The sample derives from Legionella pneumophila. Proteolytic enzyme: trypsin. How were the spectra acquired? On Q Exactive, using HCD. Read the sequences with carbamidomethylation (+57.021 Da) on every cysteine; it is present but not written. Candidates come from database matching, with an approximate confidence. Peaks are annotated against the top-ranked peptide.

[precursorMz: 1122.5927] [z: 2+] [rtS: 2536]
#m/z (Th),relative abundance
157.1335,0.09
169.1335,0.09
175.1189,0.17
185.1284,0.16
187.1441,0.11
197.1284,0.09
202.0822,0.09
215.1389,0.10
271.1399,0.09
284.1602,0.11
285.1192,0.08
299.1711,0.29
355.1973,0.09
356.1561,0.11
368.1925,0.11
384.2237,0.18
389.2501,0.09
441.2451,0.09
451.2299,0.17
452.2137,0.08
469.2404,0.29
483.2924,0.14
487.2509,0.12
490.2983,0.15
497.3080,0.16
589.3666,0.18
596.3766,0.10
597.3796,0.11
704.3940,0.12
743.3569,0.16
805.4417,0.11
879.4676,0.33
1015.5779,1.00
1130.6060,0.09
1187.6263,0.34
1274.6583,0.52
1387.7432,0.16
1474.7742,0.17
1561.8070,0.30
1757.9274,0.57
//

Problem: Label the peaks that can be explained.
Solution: 175.1189 y1 | 389.2501 y3 | 490.2983 y4 | 589.3666 y5 | 704.3940 y6 | 805.4417 y7 | 1015.5779 y9 | 1130.6060 y10 | 1187.6263 y11 | 1274.6583 y12 | 1387.7432 y13 | 1474.7742 y14 | 1561.8070 y15 | 1757.9274 y17 | 879.4676 y17 2+ | 185.1284 b2 | 299.1711 b3 | 487.2509 b5 | 368.1925 b4-H2O | 469.2404 b5-H2O | 157.1335 a2 | 169.1335 internal-PV-CO | 187.1441 internal-LT-CO | 197.1284 internal-PV | 202.0822 internal-NS | 215.1389 internal-LT | 284.1602 internal-PVS

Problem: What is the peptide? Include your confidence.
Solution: ALNSTPVSSLSGDPLTDVTTLR - near certain, 99%

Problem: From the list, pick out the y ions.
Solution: y1, y3, y4, y5, y6, y7, y9, y10, y11, y12, y13, y14, y15 and y17.

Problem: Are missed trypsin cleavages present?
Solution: None.

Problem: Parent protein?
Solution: DUF4845 domain-containing protein (NCTC12000_02011, A0A128XIA4), residues 45 to 66; number of other genes with the same peptide: 2.